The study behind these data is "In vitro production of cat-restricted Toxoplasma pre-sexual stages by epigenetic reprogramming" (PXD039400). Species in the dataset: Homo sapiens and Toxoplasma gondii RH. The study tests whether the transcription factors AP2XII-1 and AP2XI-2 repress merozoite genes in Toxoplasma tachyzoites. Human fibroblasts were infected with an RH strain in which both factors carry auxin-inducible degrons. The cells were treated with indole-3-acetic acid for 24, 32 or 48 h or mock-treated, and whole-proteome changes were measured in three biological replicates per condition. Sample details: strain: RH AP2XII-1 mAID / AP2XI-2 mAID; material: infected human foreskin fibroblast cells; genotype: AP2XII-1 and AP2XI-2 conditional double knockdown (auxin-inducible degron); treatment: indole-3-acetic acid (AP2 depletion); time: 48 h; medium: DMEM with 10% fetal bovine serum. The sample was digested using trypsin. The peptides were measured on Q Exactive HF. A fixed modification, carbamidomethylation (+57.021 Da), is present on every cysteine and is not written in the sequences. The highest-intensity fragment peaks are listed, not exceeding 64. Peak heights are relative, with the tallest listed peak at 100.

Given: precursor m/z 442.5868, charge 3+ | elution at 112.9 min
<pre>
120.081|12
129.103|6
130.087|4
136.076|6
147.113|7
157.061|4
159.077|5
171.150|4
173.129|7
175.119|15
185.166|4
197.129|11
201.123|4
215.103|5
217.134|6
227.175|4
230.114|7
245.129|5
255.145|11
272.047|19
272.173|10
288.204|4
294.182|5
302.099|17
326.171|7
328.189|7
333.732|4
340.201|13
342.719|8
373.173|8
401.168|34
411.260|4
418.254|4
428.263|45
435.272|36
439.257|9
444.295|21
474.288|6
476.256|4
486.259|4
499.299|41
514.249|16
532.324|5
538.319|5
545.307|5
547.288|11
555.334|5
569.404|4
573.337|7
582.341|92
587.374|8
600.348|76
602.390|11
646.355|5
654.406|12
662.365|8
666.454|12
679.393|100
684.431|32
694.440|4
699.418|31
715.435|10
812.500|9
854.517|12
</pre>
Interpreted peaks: 175.119: y1, 272.173: y2, 428.263: y4, 499.299: y5, 600.348: y6, 699.418: y7, 812.500: y8, 302.099: b3, 401.168: b4, 514.249: b5, 255.145: y2-NH3, 582.341: y6-H2O, 159.077: a2, 373.173: a4, 486.259: a5, 173.129: internal VT-CO, 197.129: internal VP, 201.123: internal VT, 215.103: internal DV, 227.175: internal II, 230.114: internal TAG, 328.189: internal DVI
Ranking:
#1 DADVIIVTAGVPR - very strong
Modifications: none | Calculated mass: 1324.7351 Da | Bonds covered: 9 of 12 | Observed mass: 1324.739 Da